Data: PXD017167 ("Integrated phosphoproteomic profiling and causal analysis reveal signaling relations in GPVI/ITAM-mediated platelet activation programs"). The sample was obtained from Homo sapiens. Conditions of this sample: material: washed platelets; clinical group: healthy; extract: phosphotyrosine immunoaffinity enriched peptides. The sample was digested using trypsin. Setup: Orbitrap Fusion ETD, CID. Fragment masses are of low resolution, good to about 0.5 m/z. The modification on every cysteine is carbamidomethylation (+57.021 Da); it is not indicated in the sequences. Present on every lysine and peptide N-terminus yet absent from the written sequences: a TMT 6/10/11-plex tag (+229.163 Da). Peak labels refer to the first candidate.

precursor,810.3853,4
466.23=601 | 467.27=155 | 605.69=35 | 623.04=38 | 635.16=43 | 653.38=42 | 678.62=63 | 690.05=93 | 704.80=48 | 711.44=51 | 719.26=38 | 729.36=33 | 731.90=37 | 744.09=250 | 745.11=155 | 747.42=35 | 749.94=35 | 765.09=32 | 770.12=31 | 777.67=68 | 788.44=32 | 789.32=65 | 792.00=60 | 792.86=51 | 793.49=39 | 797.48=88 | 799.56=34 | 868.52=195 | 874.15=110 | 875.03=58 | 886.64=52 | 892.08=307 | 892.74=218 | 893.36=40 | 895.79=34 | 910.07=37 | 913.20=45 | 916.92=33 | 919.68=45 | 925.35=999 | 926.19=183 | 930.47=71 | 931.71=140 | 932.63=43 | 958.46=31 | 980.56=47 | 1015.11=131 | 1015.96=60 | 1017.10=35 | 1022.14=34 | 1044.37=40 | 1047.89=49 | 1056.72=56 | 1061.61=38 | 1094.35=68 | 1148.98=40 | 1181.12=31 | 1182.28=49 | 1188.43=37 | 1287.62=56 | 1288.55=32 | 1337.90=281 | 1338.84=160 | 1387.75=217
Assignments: y4 466.23; b18(2+) 1337.90; b8(2+) 744.09; y4 isotope 467.27; b13(2+) 1015.11; b10(2+) 874.15; y12(2+) 690.05; b3-18 797.48
Peptide: VKEEGY[+79.9663]ELPYNPATDDY[+79.9663]AVPPPR, fair / VKEEGY[+79.9663]ELPYNPAT[+79.9663]DDYAVPPPR, speculative / VKEEGYELPY[+79.9663]NPATDDY[+79.9663]AVPPPR, speculative
The fragments leave the site open.
Organism: Homo sapiens; Observed mass: 3237.512 Da